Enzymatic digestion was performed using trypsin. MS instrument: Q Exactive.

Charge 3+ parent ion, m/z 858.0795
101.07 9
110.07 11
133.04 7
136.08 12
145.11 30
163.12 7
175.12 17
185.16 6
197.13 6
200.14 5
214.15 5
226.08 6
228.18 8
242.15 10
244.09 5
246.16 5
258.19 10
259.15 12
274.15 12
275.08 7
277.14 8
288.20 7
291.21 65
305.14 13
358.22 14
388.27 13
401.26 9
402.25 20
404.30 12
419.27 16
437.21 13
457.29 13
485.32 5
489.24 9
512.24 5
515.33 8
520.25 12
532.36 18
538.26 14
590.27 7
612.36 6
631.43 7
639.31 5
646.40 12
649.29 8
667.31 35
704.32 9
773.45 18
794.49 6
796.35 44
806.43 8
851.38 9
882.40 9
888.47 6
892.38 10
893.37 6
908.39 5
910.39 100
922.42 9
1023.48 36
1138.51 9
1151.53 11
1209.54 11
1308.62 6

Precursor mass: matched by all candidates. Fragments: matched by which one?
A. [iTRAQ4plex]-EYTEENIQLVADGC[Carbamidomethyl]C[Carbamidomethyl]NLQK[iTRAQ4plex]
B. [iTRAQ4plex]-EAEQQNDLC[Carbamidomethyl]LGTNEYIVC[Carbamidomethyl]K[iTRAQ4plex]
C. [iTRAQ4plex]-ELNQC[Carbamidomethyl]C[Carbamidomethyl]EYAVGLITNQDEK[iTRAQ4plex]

Choice A, [iTRAQ4plex]-EYTEENIQLVADGC[Carbamidomethyl]C[Carbamidomethyl]NLQK[iTRAQ4plex]. The b and y ions that match come to 17 for A, 2 for B and 2 for C.

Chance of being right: 99%
Interpreted peaks:
101.07 → imm Q
133.04 → imm C(cam)
136.08 → imm Y
145.11 → tag ion
214.15 → int. IQ-28
226.08 → int. EN-18
242.15 → int. IQ
244.09 → int. EN
246.16 → a1
274.15 → b1
275.08 → int. C[Carbamidomethyl]N
291.21 → y1
401.26 → y2-18
402.25 → y2-17
419.27 → y2
437.21 → b2
512.24 → y7^2
515.33 → y3-17
520.25 → b3-18
532.36 → y3
538.26 → b3
639.31 → a4
646.40 → y4
649.29 → b4-18
667.31 → b4
796.35 → b5
806.43 → y5
882.40 → a6
892.38 → b6-18
893.37 → b6-17
910.39 → b6
1023.48 → b7
1138.51 → y8
1151.53 → b8
1209.54 → y9
1308.62 → y10